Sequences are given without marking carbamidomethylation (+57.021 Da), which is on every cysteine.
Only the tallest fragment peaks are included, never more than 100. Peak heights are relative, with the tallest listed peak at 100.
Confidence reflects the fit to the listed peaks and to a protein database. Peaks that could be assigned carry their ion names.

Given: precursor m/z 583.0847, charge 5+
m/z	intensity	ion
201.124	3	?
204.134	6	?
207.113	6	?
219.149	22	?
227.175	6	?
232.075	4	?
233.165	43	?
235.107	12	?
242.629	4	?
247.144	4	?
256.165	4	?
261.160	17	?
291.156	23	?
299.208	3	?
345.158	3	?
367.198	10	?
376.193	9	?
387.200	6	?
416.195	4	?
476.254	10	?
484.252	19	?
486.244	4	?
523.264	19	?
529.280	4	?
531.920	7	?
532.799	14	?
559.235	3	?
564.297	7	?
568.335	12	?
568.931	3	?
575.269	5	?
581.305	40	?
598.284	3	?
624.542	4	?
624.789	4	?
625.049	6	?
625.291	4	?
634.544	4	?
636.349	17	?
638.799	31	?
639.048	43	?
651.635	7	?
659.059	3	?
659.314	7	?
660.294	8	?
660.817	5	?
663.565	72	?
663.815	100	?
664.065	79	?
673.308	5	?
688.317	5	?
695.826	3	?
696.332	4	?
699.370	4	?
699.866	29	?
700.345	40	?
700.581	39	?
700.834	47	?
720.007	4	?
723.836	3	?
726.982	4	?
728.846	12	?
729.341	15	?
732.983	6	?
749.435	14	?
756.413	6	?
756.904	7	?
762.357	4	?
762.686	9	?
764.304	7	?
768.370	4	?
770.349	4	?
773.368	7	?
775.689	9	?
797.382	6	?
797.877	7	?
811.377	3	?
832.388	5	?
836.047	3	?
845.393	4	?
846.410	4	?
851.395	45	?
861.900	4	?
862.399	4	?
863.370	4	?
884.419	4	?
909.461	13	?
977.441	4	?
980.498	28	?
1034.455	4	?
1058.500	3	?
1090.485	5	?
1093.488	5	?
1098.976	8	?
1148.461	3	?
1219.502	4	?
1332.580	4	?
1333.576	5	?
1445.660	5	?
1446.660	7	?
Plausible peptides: no reliable match

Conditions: The sample was prepared from Homo sapiens. Protein interactome samples (immunoprecipitation and other strategies) from HEK293T cells, digested and analysed by LC-MS/MS on a Q Exactive. Experimental condition: strain: HEK293T; material: cells. Digestion: trypsin. Acquired with HCD fragmentation.